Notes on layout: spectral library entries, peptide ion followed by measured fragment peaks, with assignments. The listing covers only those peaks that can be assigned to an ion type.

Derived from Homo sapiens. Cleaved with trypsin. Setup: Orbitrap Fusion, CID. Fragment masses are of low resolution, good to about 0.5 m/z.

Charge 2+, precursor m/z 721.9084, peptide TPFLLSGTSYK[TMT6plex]
871.4	100 <y6>
784.4	71 <y5>
712.9	57 <precursor-H2O 2+>
984.5	50 <y7>
539.3	42 <y2>
376.2	40 <y1>
572.3	39 <b5>
626.4	37 <y3>
727.5	29 <y4>
459.2	26 <b4>
623.1	23 <y9 2+>
659.4	19 <b6>
698.3	19 <b7-H2O>
554.2	18 <b5-H2O>
799.3	17 <b8-H2O>
886.4	15 <b9-H2O>
1049.4	15 <b10-H2O>
346.1	14 <b3>
641.2	13 <b6-H2O>
1097.5	12 <y8>
817.4	12 <b8>
1067.3	11 <b10>
872.3	11 <y6 M+1>
985.7	10 <y7 M+1>
671.3	9 <y10 2+>
Reliability: very high, 99%